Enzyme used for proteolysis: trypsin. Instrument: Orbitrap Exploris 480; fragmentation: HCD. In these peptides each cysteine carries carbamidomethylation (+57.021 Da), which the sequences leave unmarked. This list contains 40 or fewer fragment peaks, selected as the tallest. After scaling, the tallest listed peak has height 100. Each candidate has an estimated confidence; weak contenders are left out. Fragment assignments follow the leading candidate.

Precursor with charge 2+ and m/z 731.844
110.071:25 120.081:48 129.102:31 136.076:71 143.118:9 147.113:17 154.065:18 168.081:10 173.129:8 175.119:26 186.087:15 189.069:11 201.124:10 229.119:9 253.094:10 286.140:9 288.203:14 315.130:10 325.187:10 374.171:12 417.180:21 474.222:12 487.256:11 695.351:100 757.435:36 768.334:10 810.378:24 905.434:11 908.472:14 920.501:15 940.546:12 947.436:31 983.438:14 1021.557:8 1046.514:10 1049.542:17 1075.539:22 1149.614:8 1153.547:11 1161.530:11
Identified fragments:
immonium H	110.071
immonium F	120.081
y1	175.119
b2	189.069
internal ID-CO	201.124
internal ID	229.119
internal HD	253.094
internal GID	286.140
internal PEF	374.171
b4	417.180
y7^2+	474.222
y5	695.351
b7	768.334
y6	810.378
y7	947.436
y8	1046.514
y9	1161.530
Sequences that fit:
1. MGIDVHDPEFFR | 0.99
Chemical formula: C66H95N17O19S
Calculated monoisotopic mass: 1461.6711 Da
Share of listed intensity explained: 49%
Backbone bonds with an ion: 7 of 11
Stretches of unproven order: M1-G2, P8-F11